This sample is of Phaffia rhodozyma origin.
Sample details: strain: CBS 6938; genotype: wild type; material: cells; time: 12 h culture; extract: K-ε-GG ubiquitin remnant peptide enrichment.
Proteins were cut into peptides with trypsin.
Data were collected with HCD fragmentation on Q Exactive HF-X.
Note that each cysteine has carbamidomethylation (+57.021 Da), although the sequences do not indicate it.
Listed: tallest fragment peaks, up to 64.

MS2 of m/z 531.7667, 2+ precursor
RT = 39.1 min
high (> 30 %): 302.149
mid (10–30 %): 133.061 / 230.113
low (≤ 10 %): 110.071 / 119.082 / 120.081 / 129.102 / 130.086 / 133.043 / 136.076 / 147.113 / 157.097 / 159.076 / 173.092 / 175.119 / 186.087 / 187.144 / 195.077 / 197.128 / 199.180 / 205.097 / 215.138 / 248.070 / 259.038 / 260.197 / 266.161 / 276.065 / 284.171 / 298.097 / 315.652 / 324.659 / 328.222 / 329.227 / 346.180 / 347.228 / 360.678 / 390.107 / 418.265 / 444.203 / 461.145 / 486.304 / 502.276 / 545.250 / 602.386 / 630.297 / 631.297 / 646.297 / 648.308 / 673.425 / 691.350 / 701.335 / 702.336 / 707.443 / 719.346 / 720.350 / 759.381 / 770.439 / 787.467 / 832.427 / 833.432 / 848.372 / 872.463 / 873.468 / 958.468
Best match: DCNAAIASIK
Confidence: 0.99
Modifications: only the fixed ones
Calculated monoisotopic mass: 1061.5175 Da
Precursor mass error: +1.2 ppm
Matched intensity: 20%
Backbone bonds with an ion: 7 of 9
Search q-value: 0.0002
Protein match: Tubulin alpha chain (A0A0F7SGL7)
Protein positions: 326-335
Organism: Phaffia rhodozyma
Neutral mass: 1061.519 Da
Peaks accounted for:
m/z 129.102: y1-H2O
m/z 130.086: y1-NH3
m/z 133.043: imm C(cam)
m/z 147.113: y1
m/z 248.070: a2
m/z 260.197: y2
m/z 276.065: b2
m/z 347.228: y3
m/z 390.107: b3
m/z 418.265: y4
m/z 461.145: b4
m/z 602.386: y6
m/z 673.425: y7
m/z 770.439: y8-NH3
m/z 787.467: y8